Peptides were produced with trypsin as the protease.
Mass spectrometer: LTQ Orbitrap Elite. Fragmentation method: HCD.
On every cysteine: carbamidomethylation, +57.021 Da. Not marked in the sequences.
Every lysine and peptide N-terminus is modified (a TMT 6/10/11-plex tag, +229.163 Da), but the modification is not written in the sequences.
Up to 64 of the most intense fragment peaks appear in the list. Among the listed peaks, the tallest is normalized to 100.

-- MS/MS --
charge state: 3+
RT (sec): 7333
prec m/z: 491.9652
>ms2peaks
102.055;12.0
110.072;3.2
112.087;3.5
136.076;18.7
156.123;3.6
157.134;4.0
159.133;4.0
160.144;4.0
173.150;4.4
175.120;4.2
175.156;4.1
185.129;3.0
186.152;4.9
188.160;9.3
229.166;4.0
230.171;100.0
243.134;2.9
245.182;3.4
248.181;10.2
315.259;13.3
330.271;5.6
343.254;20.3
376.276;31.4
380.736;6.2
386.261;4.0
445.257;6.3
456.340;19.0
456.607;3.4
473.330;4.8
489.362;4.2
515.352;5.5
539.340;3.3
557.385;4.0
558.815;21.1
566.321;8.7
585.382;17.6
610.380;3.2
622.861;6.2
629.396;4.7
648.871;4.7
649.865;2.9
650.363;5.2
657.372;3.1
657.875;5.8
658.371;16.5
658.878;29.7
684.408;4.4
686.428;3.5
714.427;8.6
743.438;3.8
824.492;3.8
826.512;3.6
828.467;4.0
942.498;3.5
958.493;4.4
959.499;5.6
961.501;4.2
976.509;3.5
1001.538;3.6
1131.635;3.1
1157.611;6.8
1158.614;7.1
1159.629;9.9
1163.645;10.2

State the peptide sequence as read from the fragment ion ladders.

The precursor at m/z 491.9652 with charge 3+ has a neutral mass of 1472.874 Da.

From the N-terminus, the b series, with one proton (1.007) as its origin:
b1 343.254: +342.247 = L/I with the terminal +229.16
b2 456.340: +113.086 = L/I
b3 585.382: +129.042 = E
b4 714.427: +129.045 = E
b5 828.467: +114.040 = N
Final b -> MH+ less water: 627.40 = a stretch that the mass alone does not identify

The steps fix LLEEN<627.40>, where a mass stands for residues that they leave open. L = Leu or Ile.

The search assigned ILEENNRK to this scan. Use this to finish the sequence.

NRK[TMT6plex] accounts for the 627.40 gap (calc. 627.402).
Whole peptide: calculated 1472.872 Da, measured 1472.874.

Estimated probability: 99%
Interpreted peaks: [(230.171, "intact tag"), (376.276, "y(1)"), (343.254, "b(1)"), (456.340, "b(2)"), (585.382, "b(3)"), (315.259, "a(1)"), (102.055, "immonium E"), (566.321, "y(7)²⁺"), (714.427, "b(4)"), (445.257, "y(5)²⁺"), (380.736, "y(4)²⁺"), (515.352, "y(2)-NH3"), (629.396, "y(3)-NH3"), (828.467, "b(5)"), (557.385, "a(3)"), (743.438, "y(4)-NH3"), (686.428, "a(4)"), (112.087, "immonium R-NH3"), (1131.635, "y(7)")]